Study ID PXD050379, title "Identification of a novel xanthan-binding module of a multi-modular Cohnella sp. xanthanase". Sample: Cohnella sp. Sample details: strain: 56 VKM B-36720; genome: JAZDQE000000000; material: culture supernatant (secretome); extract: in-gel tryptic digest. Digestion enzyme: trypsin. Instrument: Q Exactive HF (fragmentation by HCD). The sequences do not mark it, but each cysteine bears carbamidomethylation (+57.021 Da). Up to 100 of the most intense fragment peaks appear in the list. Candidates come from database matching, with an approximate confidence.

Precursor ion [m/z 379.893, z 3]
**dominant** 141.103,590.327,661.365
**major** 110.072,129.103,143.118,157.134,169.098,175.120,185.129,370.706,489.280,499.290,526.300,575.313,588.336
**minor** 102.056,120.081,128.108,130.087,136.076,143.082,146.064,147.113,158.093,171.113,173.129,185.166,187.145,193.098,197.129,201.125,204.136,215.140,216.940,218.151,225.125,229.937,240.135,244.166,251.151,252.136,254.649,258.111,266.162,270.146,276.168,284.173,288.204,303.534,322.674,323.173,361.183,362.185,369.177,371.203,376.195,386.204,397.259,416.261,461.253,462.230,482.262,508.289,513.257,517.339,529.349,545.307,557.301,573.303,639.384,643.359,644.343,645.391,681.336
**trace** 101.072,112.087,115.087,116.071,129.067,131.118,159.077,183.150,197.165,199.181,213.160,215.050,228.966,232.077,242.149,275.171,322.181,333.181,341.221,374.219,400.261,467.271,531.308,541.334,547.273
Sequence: KQELIELHK
Confidence: 99%
Runners-up: none found
Chemical formula: C51H88N14O15 | Monoisotopic mass: 1136.6554 Da | Matched intensity: 20% | Backbone bonds with an ion: 6 of 8 | Protein: Small ribosomal subunit protein uS15 (rpsO, A0ABT6TJP5) | Residues: 8-16 | Observed mass: 1136.657 Da | Order not shown by the fragments: K1-E3
Peak labels: 101.072 [imm(Q)], 102.056 [imm(E)], 110.072 [imm(H)], 129.103 [y1-H2O], 130.087 [y1-NH3], 147.113 [y1], 240.135 [b2-NH3], 254.649 [y4-H2O^2+], 266.162 [y2-H2O], 284.173 [y2], 369.177 [b3-NH3], 374.219 [precursor-NH3^3+], 386.204 [b3], 397.259 [y3], 482.262 [b4-NH3], 499.290 [b4], 508.289 [y4-H2O], 526.300 [y4], 639.384 [y5]